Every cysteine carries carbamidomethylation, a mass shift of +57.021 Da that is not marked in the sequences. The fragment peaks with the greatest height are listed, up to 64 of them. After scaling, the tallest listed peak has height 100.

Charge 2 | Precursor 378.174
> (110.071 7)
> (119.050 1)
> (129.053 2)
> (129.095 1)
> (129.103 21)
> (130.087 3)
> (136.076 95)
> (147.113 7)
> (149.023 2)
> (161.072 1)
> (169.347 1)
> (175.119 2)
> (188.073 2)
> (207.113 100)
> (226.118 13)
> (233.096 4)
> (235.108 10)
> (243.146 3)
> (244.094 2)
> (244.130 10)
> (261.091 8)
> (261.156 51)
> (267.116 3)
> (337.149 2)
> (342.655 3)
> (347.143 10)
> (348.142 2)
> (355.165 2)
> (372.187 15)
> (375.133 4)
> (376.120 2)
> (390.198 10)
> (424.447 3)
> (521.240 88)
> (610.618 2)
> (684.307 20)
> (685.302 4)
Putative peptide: AYMENK, almost certain, 99%
Modifications: none
Monoisotopic mass: 754.3320 Da
Intensity explained: 88%
Bonds covered: 5 of 5
From protein: G-protein coupled receptor family C group 5 member B (GPRC5B, Q9NZH0)
Location: 329-334
Peaks accounted for:
> (110.071 7) unknown
> (119.050 1) unknown
> (129.053 2) unknown
> (129.095 1) unknown
> (129.103 21) y(1)-H2O
> (130.087 3) y(1)-NH3
> (136.076 95) immonium Y
> (147.113 7) y(1)
> (149.023 2) unknown
> (161.072 1) unknown
> (169.347 1) unknown
> (175.119 2) unknown
> (188.073 2) unknown
> (207.113 100) a(2)
> (226.118 13) unknown
> (233.096 4) int(ME-CO)
> (235.108 10) b(2)
> (243.146 3) y(2)-H2O
> (244.094 2) int(EN)
> (244.130 10) y(2)-NH3
> (261.091 8) int(ME)
> (261.156 51) y(2)
> (267.116 3) unknown
> (337.149 2) unknown
> (342.655 3) y(5)^2
> (347.143 10) unknown
> (348.142 2) b(3)-H2O
> (355.165 2) unknown
> (372.187 15) y(3)-H2O
> (375.133 4) int(MEN)
> (376.120 2) unknown
> (390.198 10) y(3)
> (424.447 3) unknown
> (521.240 88) y(4)
> (610.618 2) unknown
> (684.307 20) y(5)
> (685.302 4) unknown

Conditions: Taxon: Homo sapiens. Digestion was done with trypsin. Fragmentation | HCD.